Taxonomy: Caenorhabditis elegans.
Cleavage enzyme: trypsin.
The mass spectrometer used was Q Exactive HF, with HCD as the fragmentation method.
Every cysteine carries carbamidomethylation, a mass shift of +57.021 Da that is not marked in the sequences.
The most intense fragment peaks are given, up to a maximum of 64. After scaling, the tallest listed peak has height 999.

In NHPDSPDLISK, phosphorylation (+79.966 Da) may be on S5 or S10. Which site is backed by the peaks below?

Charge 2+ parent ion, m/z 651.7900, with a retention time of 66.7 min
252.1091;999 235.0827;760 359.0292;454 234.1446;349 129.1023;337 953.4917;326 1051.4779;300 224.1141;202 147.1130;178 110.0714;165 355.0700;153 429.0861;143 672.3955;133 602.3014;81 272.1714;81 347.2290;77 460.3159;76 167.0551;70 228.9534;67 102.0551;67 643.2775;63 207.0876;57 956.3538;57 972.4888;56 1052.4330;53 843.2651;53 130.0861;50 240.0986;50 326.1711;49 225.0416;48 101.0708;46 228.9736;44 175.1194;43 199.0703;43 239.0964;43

Site: S5. Peptide: NHPDS(+79.97)PDLISK. Modification at S5 explains y_2 at 234.1446, y_3 at 347.2290 and y_6 at 672.3955; modification at S10 does not.

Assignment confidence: high, 99%
Fragment ions: y_1 147.1130, y_2 234.1446, y_3 347.2290, y_4 460.3159, y_6 672.3955, y_9 1051.4779, b_2 252.1091, b_7 843.2651, b_8 956.3538, y_1-H2O 129.1023, y_1-NH3 130.0861, y_9-H3PO4 953.4917, b_2-NH3 235.0827, a_2 224.1141, precursor-NH3++ 643.2775, int(PDL) 326.1711, immonium H 110.0714